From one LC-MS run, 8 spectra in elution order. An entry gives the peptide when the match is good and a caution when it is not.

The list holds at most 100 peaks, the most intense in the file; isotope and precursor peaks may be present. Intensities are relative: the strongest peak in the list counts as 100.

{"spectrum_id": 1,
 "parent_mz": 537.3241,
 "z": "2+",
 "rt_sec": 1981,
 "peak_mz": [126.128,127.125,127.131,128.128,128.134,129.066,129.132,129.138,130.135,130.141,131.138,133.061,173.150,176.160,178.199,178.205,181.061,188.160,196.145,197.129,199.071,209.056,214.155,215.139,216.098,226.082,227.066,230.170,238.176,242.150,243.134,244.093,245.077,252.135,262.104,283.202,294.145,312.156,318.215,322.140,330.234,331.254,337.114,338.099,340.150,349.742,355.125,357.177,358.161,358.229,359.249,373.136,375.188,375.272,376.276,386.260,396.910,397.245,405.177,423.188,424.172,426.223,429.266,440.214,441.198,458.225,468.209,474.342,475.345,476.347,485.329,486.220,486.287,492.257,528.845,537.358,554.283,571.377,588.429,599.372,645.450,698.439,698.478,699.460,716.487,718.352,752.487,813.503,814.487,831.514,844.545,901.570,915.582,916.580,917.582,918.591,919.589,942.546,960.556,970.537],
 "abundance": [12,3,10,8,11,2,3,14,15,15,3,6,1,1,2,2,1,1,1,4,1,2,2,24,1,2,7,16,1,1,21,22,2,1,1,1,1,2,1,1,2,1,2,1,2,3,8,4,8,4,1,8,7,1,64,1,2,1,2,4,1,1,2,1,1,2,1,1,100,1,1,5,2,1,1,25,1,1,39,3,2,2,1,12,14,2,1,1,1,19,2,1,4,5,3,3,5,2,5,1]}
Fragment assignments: 376.28 (y1 +K[TMT6plex]); 588.43 (y3 +VL); 645.45 (y4 +G); 716.49 (y5 +A); 245.08 (b2 +[Acetyl]-DS); 358.16 (b3 +I); 486.22 (b5 +AG); 359.25 (y1-NH3); 699.46 (y5-NH3); 227.07 (b2-H2O); 340.15 (b3-H2O); 468.21 (b5-H2O); 458.23 (a5); 242.15 (int IAG); 230.17 (intact tag); 126.13 (reporter); 127.13 (reporter); 127.13 (reporter); 128.13 (reporter); 128.13 (reporter); 129.13 (reporter); 129.14 (reporter); 130.14 (reporter); 130.14 (reporter); 131.14 (reporter)
Likeliest peptide: [Acetyl]-DSIAGVLK[TMT6plex], 65% or [Acetyl]-DSIAGLVK[TMT6plex], 10%

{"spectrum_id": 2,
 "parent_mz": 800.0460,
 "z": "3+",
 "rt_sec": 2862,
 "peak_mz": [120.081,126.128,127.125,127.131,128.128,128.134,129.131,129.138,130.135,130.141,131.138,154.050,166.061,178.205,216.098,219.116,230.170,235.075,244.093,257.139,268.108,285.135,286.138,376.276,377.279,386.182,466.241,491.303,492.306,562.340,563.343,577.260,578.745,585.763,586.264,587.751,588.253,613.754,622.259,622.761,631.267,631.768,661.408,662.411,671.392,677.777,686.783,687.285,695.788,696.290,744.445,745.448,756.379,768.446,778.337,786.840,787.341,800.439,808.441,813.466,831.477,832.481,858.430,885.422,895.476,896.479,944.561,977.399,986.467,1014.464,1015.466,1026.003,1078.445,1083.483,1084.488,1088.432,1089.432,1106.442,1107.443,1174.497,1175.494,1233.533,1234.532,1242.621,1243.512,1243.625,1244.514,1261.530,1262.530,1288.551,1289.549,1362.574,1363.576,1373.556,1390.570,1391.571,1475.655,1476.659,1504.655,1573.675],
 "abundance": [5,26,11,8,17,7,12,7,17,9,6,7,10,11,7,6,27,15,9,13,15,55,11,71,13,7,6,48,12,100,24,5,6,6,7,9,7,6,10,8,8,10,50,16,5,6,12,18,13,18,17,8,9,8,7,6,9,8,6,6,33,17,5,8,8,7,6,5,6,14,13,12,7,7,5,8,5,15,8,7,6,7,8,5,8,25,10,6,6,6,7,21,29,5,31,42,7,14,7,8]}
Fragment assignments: no assignments
Likeliest peptide: not identified

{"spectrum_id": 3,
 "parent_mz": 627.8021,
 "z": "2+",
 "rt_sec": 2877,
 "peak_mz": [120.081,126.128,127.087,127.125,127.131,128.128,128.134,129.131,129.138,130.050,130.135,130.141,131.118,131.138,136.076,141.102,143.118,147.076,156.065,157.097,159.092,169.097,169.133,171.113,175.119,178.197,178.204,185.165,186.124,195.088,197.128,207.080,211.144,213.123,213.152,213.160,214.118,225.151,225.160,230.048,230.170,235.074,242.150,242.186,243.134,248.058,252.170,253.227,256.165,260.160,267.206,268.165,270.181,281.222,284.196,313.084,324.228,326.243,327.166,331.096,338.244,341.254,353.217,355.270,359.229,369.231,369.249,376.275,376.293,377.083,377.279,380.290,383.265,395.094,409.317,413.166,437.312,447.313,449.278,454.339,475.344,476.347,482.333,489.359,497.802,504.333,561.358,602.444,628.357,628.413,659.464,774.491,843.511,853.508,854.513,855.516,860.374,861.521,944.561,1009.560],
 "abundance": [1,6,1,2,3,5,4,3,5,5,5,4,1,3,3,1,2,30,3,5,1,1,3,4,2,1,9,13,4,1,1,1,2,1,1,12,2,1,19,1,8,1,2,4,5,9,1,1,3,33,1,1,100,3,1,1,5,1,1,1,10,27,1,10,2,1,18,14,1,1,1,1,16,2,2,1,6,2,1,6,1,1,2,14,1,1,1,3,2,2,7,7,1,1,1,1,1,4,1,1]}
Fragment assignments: no assignments
Likeliest peptide: not identified

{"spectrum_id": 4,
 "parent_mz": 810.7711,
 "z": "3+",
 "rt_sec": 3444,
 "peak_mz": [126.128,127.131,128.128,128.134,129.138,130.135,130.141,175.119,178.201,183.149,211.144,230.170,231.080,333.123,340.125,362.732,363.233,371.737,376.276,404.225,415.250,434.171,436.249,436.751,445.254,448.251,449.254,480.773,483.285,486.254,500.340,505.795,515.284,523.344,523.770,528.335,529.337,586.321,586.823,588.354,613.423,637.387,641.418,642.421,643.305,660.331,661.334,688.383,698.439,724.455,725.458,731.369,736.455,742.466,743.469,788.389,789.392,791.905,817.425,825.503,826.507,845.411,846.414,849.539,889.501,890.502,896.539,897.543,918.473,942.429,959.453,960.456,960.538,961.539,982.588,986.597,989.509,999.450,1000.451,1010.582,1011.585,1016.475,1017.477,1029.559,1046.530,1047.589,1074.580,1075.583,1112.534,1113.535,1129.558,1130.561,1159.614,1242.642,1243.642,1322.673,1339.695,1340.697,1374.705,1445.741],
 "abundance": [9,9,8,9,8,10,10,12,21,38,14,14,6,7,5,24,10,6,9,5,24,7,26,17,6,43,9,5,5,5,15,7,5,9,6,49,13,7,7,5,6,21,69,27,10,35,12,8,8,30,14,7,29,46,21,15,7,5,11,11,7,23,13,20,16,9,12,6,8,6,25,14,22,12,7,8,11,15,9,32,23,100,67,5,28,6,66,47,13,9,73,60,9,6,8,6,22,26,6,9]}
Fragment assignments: no assignments
Likeliest peptide: no reliable match
Part of the spectrum fits: [TMT6plex]-GVSSQETAGIGASAHLVNFK[TMT6plex], 3+, precursor 811.12. Ions: 376.28 (y1); 523.34 (y2); 637.39 (y3); 688.38 (b5); 736.46 (y4); 817.43 (b6); 849.54 (y5); 918.47 (b7); 986.60 (y6); 989.51 (b8); 1046.53 (b9); 1159.61 (b10); 1374.71 (b13); 1445.74 (b14)

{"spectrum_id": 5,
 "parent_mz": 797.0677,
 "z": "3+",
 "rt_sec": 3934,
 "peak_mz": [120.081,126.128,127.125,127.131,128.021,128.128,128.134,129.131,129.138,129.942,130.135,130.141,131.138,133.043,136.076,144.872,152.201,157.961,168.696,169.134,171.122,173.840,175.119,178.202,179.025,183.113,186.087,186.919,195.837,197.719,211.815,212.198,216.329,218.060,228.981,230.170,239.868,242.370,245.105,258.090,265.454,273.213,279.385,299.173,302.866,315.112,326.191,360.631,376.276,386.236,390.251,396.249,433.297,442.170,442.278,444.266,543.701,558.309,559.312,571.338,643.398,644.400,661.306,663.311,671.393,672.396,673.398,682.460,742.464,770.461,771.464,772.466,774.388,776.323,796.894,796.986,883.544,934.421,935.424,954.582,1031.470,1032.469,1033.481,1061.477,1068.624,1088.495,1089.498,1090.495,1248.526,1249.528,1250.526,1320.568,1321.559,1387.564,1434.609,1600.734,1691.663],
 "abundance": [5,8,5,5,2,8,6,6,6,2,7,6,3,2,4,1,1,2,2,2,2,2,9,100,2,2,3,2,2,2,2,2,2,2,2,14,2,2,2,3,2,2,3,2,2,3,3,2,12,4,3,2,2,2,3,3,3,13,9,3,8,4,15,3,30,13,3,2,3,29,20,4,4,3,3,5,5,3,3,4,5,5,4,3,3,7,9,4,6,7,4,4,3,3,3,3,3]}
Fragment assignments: no assignments
Likeliest peptide: none found

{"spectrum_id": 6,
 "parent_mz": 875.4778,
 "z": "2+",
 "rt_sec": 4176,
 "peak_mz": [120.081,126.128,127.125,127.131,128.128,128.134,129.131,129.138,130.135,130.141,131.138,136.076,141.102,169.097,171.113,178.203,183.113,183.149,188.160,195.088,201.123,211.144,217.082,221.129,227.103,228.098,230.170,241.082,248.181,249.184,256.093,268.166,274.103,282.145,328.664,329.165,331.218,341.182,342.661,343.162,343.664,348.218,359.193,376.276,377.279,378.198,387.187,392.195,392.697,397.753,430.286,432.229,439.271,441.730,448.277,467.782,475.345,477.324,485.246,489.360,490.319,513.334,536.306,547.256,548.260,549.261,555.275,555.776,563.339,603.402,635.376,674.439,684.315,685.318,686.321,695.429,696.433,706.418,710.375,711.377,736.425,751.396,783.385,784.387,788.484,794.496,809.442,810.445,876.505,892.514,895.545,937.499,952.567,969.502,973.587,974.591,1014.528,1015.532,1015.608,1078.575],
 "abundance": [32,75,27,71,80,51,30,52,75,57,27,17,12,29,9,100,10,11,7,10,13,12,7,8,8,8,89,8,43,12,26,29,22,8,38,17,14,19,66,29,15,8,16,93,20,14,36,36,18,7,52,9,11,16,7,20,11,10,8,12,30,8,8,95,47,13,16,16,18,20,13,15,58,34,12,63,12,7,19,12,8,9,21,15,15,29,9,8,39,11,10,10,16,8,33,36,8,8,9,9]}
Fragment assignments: no assignments
Likeliest peptide: unassigned

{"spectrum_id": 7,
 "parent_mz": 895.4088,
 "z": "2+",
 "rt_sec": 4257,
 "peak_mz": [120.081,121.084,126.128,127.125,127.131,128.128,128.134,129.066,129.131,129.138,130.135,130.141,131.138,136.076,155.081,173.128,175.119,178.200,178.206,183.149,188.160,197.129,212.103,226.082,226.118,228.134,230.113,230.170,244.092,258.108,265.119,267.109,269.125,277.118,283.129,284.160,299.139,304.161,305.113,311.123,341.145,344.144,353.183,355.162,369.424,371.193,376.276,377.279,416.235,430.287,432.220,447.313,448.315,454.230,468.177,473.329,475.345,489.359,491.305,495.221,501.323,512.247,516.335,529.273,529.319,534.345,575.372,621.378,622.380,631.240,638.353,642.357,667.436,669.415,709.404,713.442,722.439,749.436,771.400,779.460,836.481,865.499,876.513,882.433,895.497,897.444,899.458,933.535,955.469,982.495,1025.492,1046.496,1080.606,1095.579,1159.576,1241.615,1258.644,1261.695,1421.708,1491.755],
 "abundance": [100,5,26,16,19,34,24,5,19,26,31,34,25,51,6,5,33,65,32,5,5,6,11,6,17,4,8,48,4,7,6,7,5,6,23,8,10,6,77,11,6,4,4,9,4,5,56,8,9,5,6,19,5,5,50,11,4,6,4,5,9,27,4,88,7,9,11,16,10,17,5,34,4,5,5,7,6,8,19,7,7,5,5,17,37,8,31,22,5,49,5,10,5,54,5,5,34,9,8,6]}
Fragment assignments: no assignments
Likeliest peptide: not identified

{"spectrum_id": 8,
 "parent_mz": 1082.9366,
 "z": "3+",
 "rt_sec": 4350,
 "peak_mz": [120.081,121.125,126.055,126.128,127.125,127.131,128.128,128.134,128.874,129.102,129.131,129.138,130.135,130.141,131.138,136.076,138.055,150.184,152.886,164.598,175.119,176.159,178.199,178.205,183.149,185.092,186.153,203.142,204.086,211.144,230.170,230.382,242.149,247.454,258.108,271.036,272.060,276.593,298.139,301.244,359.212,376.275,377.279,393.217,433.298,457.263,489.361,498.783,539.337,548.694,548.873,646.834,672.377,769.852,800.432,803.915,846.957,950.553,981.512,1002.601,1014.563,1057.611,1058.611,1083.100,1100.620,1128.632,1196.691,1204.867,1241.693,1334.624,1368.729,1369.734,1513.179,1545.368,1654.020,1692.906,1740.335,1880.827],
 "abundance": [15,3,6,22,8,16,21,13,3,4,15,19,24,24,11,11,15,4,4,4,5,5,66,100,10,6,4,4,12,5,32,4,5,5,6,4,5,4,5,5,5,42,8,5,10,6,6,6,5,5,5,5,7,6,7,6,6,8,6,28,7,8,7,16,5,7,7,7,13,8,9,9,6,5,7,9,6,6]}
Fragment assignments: 376.28 (y1 +K[TMT6plex]); 489.36 (y2 +L); 1002.60 (y7); 1692.91 (y14); 846.96 (y14²⁺); 672.38 (b4); 800.43 (b5 +Q); 1014.56 (b7 +LT); 1241.69 (b9 +NL); 230.17 (intact tag); 126.13 (reporter); 127.13 (reporter); 127.13 (reporter); 128.13 (reporter); 128.13 (reporter); 129.13 (reporter); 129.14 (reporter); 130.14 (reporter); 130.14 (reporter); 131.14 (reporter); 377.28 (y1 13C)
Likeliest peptide: [TMT6plex]-ALEEQLTNLILSPAGAQEHPEVTSLK[TMT6plex], 90%

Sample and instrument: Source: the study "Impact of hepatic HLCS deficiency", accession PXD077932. Sample from Mus musculus. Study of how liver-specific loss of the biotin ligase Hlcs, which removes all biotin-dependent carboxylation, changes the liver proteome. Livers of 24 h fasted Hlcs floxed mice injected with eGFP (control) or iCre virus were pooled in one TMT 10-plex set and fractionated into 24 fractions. The sample: run type: fraction series; material: liver; genotype: Hlcs floxed; time: 24 h fasted; tmt mix: eGFP-injected control and iCre-injected Hlcs liver knockout; fraction: 7. Enzyme used for proteolysis: trypsin. Peptides were fragmented with HCD and the spectra were recorded on Orbitrap Fusion Lumos.